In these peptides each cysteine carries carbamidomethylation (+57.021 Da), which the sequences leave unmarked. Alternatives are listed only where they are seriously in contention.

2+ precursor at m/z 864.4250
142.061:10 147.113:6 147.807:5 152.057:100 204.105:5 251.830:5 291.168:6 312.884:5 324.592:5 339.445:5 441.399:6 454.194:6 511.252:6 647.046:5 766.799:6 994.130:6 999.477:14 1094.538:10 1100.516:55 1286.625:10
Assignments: 147.113 [y1]; 291.168 [y3]; 511.252 [b6-H2O]; 999.477 [y11]; 1100.516 [y12]; 1286.625 [y14]
Rank 1: GLEAASVTGPDGGPVQ[Deamidated]GSK, 80%
Precursor neutral mass: 1726.835 Da

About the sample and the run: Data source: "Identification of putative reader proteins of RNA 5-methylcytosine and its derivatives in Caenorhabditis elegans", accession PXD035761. The sample analysed here came from Caenorhabditis elegans. The sample: material: whole worm lysate, RNA bait pulldown; time: gravid adult; medium: NGM plates with E. coli HB101. Protein digestion was performed with trypsin. Instrument used: Q Exactive. Processing: isotope clusters collapsed and converted to charge 1; other peaks left as measured.